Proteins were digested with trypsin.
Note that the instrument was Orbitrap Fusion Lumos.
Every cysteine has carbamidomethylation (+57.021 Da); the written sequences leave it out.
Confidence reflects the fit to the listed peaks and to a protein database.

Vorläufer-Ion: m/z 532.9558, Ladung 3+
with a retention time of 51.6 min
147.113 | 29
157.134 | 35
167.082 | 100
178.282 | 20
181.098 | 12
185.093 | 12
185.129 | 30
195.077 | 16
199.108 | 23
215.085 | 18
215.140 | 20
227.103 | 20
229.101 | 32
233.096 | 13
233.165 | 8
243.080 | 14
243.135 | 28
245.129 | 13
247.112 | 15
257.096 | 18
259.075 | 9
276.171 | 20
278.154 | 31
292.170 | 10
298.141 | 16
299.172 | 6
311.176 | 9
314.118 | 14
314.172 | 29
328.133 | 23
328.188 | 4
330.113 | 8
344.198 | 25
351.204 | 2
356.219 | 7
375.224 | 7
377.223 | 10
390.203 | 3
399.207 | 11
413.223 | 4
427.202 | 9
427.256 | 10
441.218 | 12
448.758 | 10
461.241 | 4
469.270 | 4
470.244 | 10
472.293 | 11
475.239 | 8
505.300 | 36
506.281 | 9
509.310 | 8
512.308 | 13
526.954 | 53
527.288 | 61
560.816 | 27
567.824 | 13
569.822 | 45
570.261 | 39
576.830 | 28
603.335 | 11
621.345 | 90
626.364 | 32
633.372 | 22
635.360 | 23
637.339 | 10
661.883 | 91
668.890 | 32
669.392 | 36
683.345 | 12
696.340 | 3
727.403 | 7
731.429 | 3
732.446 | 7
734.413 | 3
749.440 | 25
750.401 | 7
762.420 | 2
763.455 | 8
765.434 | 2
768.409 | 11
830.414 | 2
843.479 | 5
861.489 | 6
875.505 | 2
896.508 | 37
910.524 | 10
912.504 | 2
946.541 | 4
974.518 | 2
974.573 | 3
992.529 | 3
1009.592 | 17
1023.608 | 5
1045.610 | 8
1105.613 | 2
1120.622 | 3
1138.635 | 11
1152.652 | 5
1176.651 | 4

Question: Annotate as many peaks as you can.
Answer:
y1: 147.113
y2: 278.154
y5: 635.360
y6: 763.455
y7: 910.524
y8: 1023.608
y8^2+: 512.308
y9: 1152.652
y9^2+: 576.830
y10^2+: 633.372
y11^2+: 668.890
y12^2+: 734.413
y9-H2O^2+: 567.824
b2-H2O: 243.080
b3-H2O: 314.118
b4-H2O: 427.202
a2: 233.096
parent-H2O^3+: 526.954
int(ALE): 314.172
int(LEL): 356.219
int(ELF): 390.203
int(ALEL): 427.256
parent-H2O^3+ isotope: 527.288
y11^2+ isotope: 669.392

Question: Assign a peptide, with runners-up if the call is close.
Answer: EMALELFKPFIMK
Conf.: 0.99

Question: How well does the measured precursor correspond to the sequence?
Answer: That is an error of 0.0 ppm, since the calculated m/z is 532.9558.

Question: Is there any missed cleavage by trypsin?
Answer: No, none.

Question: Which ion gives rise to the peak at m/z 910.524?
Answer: The ion y7 accounts for m/z 910.524: the last 7 residues (FKPFIMK), charge 1+.

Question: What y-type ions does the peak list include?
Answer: y1, y2, y5, y6, y7, y8, y9, y10, y11 and y12.